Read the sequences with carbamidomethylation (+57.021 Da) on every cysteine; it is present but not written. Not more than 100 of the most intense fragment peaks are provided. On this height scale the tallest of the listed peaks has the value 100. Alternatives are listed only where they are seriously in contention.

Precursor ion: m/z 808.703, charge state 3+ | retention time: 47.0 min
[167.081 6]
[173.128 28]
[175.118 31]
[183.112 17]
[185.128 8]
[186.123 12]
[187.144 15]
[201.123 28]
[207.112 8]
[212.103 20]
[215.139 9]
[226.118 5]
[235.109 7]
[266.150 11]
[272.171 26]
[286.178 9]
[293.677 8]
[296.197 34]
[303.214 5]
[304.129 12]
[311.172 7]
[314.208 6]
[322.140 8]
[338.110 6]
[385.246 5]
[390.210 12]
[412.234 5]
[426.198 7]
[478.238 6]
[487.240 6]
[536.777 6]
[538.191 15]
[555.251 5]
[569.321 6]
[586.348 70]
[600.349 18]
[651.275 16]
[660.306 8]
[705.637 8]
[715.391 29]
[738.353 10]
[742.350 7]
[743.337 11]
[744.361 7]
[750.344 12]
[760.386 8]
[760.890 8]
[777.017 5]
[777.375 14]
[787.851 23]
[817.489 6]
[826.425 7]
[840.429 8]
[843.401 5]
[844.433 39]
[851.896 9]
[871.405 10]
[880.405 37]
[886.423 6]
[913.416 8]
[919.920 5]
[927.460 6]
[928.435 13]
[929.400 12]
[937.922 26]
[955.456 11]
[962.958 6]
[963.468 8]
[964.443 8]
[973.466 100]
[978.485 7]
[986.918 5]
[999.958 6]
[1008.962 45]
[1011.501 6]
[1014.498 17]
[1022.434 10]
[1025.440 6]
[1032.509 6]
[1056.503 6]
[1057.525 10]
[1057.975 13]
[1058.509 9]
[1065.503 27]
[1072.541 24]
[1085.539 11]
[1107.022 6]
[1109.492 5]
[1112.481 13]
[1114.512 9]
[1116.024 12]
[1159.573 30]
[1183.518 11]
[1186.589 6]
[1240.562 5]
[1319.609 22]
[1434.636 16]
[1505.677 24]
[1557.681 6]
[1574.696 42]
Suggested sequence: T[+79.9663]ACKHLWKCSVEHHTFFR
Reliability: highly likely, 90%
Mods: phosphorylation on T1; Molecular formula: C105H155N32O29PS2; Theoretical neutral mass: 2423.0817 Da; Explained intensity: 22%; Taxon: Mus musculus
Assigned peaks: 175.12 = y(1) | 426.20 = int CKH | 478.24 = y(7)-H2O^2 | 487.24 = y(7)^2 | 536.78 = y(8)^2 | 660.31 = y(10)^2 | 826.43 = y(6)-H2O | 844.43 = y(6) | 955.46 = y(7)-H2O | 973.47 = y(7) | 1072.54 = y(8) | 1159.57 = y(9) | 1319.61 = y(10) | 1434.64 = b(11)-NH3

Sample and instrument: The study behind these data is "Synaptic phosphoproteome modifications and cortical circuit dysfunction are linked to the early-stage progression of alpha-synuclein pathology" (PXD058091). The sample is from Mus musculus. Sample conditions: strain: C57; material: sensorimotor cortex homogenate; treatment: alpha-synuclein preformed fibrils; time: 3 months post-injection; extract: phosphopeptide enrichment (PolyMAC). Enzyme used for proteolysis: trypsin. Acquisition: HCD on Orbitrap Fusion Lumos.